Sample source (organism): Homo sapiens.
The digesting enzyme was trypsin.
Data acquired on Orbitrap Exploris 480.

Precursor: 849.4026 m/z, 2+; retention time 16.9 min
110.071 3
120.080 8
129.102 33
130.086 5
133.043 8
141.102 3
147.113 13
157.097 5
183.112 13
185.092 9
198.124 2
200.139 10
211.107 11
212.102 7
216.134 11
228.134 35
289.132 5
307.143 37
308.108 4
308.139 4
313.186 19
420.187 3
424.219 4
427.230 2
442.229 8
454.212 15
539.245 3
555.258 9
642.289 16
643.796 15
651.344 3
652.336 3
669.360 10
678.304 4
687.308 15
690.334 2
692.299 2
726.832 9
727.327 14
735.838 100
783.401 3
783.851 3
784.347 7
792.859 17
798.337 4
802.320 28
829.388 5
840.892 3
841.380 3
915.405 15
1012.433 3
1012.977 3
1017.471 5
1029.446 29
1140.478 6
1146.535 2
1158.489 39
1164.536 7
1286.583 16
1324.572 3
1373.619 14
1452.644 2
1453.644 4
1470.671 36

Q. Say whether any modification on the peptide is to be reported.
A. Yes - carbamidomethylation on C9 and carbamidomethylation on C13.

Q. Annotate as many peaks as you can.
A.
m/z 147.113: y(1) +K
m/z 307.143: y(2) +C[Carbamidomethyl]
m/z 454.212: y(3) +F
m/z 555.258: y(4) +T
m/z 642.289: y(5) +S
m/z 802.320: y(6) +C[Carbamidomethyl]
m/z 915.405: y(7) +L
m/z 1029.446: y(8) +N
m/z 1158.489: y(9) +E
m/z 1286.583: y(10) +K
m/z 643.796: y(10)^2+
m/z 1373.619: y(11) +S
m/z 687.308: y(11)^2+
m/z 1470.671: y(12) +P
m/z 735.838: y(12)^2+
m/z 792.859: y(13)^2+ +N
m/z 228.134: b(2) +IN
m/z 669.360: b(6)
m/z 783.401: b(7) +N
m/z 129.102: y(1)-H2O
m/z 130.086: y(1)-NH3
m/z 289.132: y(2)-H2O
m/z 1140.478: y(9)-H2O
m/z 678.304: y(11)-H2O^2+
m/z 1453.644: y(12)-NH3
m/z 726.832: y(12)-H2O^2+
m/z 727.327: y(12)-NH3^2+
m/z 783.851: y(13)-H2O^2+
m/z 784.347: y(13)-NH3^2+
m/z 211.107: b(2)-NH3
m/z 651.344: b(6)-H2O
m/z 200.139: a(2)
m/z 840.892: prec-NH3^2+
m/z 157.097: int. PS-CO
m/z 185.092: int. PS
m/z 198.124: int. SK-H2O
m/z 212.102: int. NP
m/z 216.134: int. SK
m/z 308.108: int. FC[Carbamidomethyl]
m/z 313.186: int. PSK
m/z 427.230: int. NPSK
m/z 442.229: int. PSKE
m/z 120.080: imm(F)
m/z 133.043: imm(C(cam))

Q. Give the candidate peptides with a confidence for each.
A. INPSKENLC[Carbamidomethyl]STFC[Carbamidomethyl]K (prob. 0.99)

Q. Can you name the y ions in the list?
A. y1, y2, y3, y4, y5, y6, y7, y8, y9, y10, y11, y12 and y13.

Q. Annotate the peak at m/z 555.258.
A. m/z 555.258 is y(4): the last 4 residues (TFCK), charge 1+.

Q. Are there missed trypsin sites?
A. 1 (after K5).

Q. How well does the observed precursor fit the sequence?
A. m/z calculated: 849.4029. Resulting error: -0.4 ppm.